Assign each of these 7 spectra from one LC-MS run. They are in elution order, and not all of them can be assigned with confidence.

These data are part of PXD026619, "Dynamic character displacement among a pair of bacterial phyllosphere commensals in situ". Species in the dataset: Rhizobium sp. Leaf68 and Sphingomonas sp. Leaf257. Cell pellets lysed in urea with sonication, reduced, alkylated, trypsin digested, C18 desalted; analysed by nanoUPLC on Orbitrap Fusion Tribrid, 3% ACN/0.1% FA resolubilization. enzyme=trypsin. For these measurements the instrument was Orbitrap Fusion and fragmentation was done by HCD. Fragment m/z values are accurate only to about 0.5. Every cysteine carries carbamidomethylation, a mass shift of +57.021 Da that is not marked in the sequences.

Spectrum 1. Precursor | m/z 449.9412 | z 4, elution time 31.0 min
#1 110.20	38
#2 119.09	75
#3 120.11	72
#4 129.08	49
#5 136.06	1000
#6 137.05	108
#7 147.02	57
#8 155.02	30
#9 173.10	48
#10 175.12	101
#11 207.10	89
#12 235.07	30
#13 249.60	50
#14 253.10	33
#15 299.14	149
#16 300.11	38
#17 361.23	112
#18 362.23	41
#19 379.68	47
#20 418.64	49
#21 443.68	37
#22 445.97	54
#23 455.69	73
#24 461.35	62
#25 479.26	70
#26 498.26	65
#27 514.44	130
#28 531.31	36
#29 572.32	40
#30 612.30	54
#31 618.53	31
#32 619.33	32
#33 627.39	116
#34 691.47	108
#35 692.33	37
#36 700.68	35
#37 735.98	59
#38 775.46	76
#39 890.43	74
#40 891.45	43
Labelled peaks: 175.12 y1; 361.23 y2; 498.26 y3; 249.60 y3++; 612.30 y4; 775.46 y5; 890.43 y6; 514.44 y7++; 735.98 y11++; 691.47 y10-H2O++; 299.14 a2; 110.20 immonium H; 136.06 immonium Y; 891.45 y6 M+1
Sequence: YYAQ[Deamidated]QDHDYNHWR 40%; or YYAQQ[Deamidated]DHDYNHWR 30%; or YYAQQDHDYN[Deamidated]HWR 15%
The doubt is over which residue is modified.

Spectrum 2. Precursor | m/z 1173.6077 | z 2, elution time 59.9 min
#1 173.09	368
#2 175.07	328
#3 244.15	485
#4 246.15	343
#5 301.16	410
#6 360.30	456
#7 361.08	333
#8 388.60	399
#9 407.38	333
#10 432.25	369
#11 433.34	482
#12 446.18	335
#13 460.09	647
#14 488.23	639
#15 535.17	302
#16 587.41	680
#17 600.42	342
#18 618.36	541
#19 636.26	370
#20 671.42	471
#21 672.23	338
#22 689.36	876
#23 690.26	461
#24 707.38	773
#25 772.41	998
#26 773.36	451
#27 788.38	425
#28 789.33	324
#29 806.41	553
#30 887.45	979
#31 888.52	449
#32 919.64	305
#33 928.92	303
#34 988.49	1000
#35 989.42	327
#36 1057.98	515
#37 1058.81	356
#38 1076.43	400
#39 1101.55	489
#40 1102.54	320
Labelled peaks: 175.07 y1; 246.15 y2; 360.30 y3; 488.23 y4; 587.41 y5; 772.41 y7; 887.45 y8; 988.49 y9; 1101.55 y10; 173.09 b2; 244.15 b3; 535.17 b6; 636.26 b7; 707.38 b8; 806.41 b9; 689.36 b8-H2O; 788.38 b9-H2O; 690.26 b8-H2O M+1; 773.36 y7 M+1; 888.52 y8 M+1; 989.42 y9 M+1; 1102.54 y10 M+1
Sequence: TAAYAGTAVQTPILTN[Deamidated]GQVQNAR 80%; or TAAYAGTAVQTPILTNGQ[Deamidated]VQNAR 15%
The doubt is over which residue is modified.

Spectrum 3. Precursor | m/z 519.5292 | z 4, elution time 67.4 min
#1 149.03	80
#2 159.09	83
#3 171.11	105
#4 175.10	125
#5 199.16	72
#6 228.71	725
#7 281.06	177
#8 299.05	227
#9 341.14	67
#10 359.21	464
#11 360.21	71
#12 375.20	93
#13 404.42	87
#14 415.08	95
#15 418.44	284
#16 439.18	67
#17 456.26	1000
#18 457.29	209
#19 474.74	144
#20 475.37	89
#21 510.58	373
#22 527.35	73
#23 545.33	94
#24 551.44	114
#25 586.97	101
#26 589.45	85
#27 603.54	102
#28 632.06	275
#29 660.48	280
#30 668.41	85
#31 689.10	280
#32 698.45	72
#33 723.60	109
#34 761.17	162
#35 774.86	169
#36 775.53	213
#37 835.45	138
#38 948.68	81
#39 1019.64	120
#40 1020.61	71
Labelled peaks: 175.10 y1; 359.21 y3; 456.26 y4; 228.71 y4++; 527.35 y5; 199.16 b2; 551.44 b5; 698.45 b6; 835.45 b7; 418.44 b7++; 948.68 b8; 474.74 b8++; 1019.64 b9; 510.58 b9++; 603.54 b10++; 632.06 b11++; 660.48 b12++; 689.10 b13++; 774.86 b15++; 439.18 y4-NH3; 171.11 a2; 159.09 immonium W; 360.21 y3 M+1; 457.29 y4 M+1; 1020.61 b9 M+1
Sequence: VVVRPFHIAWGGGN[Deamidated]GAPPSR 90%
Calculated monoisotopic mass: 2074.0861 Da
Precursor mass error: +0.8 ppm
Order not shown by the fragments: V3-P5, N14-G15, P18-S19

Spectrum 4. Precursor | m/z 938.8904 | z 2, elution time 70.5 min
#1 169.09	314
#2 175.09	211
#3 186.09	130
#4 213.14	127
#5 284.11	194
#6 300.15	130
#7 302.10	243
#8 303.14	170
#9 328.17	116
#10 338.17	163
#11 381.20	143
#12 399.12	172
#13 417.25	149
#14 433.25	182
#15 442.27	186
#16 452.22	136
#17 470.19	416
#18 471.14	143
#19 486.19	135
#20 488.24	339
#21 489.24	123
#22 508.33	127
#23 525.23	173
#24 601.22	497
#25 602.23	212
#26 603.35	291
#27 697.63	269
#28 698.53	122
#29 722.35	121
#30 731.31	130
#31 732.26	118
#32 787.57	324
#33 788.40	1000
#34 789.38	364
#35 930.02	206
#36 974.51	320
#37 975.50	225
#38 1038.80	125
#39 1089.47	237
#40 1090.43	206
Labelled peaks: 175.09 y1; 303.14 y2; 417.25 y3; 488.24 y4; 603.35 y5; 731.31 y6; 788.40 y7; 974.51 y8; 1089.47 y9; 302.10 b3; 399.12 b4; 470.19 b5; 601.22 b6; 169.09 b2-H2O; 284.11 b3-H2O; 381.20 b4-H2O; 452.22 b5-H2O; 442.27 a5; 471.14 b5 M+1; 489.24 y4 M+1; 602.23 b6 M+1; 789.38 y7 M+1; 975.50 y8 M+1; 1090.43 y9 M+1
Sequence: ADDPAMWDWGQDANQR selected as M+1 95%
Calculated monoisotopic mass: 1874.7642 Da
Protein: Glycosyl hydrolase (N4G62_10705, A0ABU5LRD4)
Order not shown by the fragments: A1-D3

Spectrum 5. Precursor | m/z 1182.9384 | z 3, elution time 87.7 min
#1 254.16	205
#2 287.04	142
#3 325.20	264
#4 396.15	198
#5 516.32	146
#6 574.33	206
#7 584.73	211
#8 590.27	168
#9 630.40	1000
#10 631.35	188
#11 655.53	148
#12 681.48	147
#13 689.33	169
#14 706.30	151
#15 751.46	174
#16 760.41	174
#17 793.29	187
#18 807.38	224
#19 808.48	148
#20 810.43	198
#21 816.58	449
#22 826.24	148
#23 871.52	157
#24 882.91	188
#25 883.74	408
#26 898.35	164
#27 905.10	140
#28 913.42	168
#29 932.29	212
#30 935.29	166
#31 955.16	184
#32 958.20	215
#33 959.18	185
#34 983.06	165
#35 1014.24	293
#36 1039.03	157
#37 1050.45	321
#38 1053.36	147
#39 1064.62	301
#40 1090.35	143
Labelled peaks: 630.40 y6; 793.29 y7; 816.58 y16++; 1014.24 y21++; 287.04 b3; 1050.45 b9; 574.33 b10++; 681.48 b12++; 760.41 b14++; 958.20 b19++; 516.32 y5-NH3; 913.42 b18-H2O++; 1064.62 y10 or y22++; 631.35 y6 M+1
Sequence: KGTQM[Oxidation]LCTNPLTGTPGVAAPATANLGTLYPSADLK selected as M+1 90%
Calculated monoisotopic mass: 3544.7906 Da
Protein: DUF3089 domain-containing protein (N4G62_11290, A0ABU5LRQ0)
Order not shown by the fragments: K1-T3, Q4-N9, L11-T12, G13-T14, P15-A19, P20-L28, P30-K35

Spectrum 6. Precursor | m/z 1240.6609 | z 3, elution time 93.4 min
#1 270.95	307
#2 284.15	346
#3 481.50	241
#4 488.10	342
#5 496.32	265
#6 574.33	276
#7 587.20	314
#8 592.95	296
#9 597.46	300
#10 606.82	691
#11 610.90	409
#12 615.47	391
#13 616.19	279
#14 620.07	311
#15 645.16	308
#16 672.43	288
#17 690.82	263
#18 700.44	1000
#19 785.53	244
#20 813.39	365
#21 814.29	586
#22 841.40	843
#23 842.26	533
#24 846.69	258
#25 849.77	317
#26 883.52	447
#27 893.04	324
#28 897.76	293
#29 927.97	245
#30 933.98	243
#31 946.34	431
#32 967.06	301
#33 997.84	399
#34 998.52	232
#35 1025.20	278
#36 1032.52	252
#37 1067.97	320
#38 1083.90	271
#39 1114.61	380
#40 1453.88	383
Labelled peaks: 574.33 y6; 645.16 y7; 841.40 y9; 690.82 y14++; 933.98 y19++; 1032.52 y21++; 1067.97 y22++; 1453.88 y30++; 700.44 b7; 813.39 b8; 785.53 a8; 672.43 b14++ or a7; 883.52 y18++ or y27+++; 842.26 y9 M+1
Sequence: LPADGFVITGTSAINQAPVTGESIPVDKVPVADAAAAR selected as M+1 90%
Calculated monoisotopic mass: 3717.9578 Da
Protein: P-type Zn(2+) transporter (HKX05_16030, A0A7Y7QYE9)
Order not shown by the fragments: L1-V7, T9-Q16, P18-V19, T20-I24, P25-V29, P30-V31, D33-R38

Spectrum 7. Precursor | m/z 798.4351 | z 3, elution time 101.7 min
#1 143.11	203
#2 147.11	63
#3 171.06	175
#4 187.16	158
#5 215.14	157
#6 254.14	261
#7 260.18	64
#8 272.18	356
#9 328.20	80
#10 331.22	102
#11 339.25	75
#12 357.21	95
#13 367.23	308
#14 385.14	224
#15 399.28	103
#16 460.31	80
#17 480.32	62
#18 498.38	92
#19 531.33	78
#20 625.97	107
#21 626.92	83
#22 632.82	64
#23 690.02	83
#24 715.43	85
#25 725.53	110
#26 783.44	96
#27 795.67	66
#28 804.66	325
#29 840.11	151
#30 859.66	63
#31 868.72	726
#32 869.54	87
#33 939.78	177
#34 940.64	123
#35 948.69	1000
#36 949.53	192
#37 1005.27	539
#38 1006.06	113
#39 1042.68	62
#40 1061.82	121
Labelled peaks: 147.11 y1; 260.18 y2; 331.22 y3; 625.97 y12++; 690.02 y14++; 460.31 y14+++; 725.53 y15++; 804.66 y17++; 840.11 y18++; 868.72 y19++; 948.69 y20++; 1005.27 y21++; 1061.82 y22++; 171.06 b2; 272.18 b3; 385.14 b4; 498.38 b5; 715.43 b7; 795.67 y17-H2O++; 859.66 y19-H2O++; 254.14 b3-H2O; 367.23 b4-H2O; 480.32 b5-H2O; 143.11 a2; 357.21 a4
Sequence: AVTLLCGAGTAGAHD[Methyl]EVVALAAALK 40%; or AVTLLCGAGTAGAHDE[Methyl]VVALAAALK 25%
The doubt is over which residue is modified.